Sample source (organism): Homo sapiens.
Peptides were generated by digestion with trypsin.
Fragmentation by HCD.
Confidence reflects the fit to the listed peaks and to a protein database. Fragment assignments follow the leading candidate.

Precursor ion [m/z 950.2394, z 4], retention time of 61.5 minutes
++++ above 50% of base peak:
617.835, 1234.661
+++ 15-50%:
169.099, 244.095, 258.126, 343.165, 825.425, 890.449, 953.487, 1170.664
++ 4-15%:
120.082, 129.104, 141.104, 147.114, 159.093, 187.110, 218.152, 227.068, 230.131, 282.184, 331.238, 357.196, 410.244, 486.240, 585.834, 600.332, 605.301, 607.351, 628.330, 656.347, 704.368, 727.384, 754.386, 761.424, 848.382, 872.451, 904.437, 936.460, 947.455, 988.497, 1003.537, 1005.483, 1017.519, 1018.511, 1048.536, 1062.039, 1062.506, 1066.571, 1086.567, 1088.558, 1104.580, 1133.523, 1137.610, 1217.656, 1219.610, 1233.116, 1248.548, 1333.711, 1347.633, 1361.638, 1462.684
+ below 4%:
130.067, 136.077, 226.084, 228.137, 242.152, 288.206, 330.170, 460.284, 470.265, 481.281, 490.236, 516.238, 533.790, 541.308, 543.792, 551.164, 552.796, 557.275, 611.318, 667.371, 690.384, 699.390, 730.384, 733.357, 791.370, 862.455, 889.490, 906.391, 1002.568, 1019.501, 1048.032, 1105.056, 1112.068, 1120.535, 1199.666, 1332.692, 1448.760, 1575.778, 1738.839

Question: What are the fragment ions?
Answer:
- y1 +K, 147.114
- y2 +A, 218.152
- y3 +L, 331.238
- y4 +E, 460.284
- y5 +F, 607.351
- y6 +M(ox), 754.386
- y7 +A, 825.425
- y8 +Q, 953.487
- y9 +L, 1066.571
- y9++, 533.790
- y10 +A, 1137.610
- y11 +P, 1234.661
- y11++, 617.835
- y12++ +V, 667.371
- y13 +D, 1448.760
- b2 +WA, 258.126
- b3 +V, 357.196
- b4 +E, 486.240
- b6 +GL, 656.347
- b7 +A, 727.384
- b8 +Y, 890.449
- b9 +L, 1003.537
- b10 +T, 1104.580
- b12 +LD, 1332.692
- b18++, 988.497
- b19++ +F, 1062.039
- b22++ +VQD, 1233.116
- y1-H2O, 129.104
- y7-CH4SO, 761.424
- y8-CH4SO, 889.490
- y8-NH3, 936.460
- y9-CH4SO, 1002.568
- y11-CH4SO, 1170.664
- y11-CH4SO++, 585.834
- b10-H2O, 1086.567
- b11-H2O, 1199.666
- a2, 230.131
- a7, 699.390
- a8, 862.455
- PA-CO internal, 141.104
- PA internal, 169.099
- VQ internal, 228.137
- LQ internal, 242.152
- QD internal, 244.095
- PAL internal, 282.184
- TLD internal, 330.170
- VQD internal, 343.165
- PALQ internal, 410.244
- PALQA internal, 481.281
- DFVQ internal, 490.236
- imm(F), 120.082
- imm(Y), 136.077
- imm(W), 159.093

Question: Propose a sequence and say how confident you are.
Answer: WAVEGLAYLTLDADVKDDFVQDVPALQAM(ox)FELAK (prob. 0.98)